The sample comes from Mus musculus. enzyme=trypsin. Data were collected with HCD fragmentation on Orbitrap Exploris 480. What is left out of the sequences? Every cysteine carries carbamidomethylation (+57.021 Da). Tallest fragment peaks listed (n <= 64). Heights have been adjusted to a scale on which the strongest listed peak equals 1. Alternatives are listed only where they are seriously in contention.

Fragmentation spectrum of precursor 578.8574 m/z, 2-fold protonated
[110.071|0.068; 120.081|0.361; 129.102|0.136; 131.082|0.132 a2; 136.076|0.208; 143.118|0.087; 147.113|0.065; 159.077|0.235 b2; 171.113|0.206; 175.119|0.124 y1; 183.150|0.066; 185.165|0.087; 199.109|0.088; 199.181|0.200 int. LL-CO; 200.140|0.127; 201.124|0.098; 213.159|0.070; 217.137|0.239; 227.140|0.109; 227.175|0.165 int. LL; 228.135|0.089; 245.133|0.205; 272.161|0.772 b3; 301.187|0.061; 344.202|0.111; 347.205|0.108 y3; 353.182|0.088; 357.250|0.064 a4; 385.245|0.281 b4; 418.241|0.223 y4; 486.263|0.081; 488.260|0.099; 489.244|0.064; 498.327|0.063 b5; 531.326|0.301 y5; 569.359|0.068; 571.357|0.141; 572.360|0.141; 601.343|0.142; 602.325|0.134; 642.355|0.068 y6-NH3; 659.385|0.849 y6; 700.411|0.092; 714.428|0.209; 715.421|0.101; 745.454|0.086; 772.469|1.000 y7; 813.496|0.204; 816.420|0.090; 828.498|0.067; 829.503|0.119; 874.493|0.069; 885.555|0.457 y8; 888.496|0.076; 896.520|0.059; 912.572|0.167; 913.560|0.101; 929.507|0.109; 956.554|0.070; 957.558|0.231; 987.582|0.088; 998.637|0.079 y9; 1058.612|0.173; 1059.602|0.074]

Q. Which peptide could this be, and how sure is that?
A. SALLIQLATAR
ID confidence: 99%

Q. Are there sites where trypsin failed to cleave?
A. No.

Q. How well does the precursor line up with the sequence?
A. From the calculated m/z, 578.8561, an error of +2.3 ppm follows.

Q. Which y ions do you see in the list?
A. y1, y3, y4, y5, y6, y7, y8 and y9.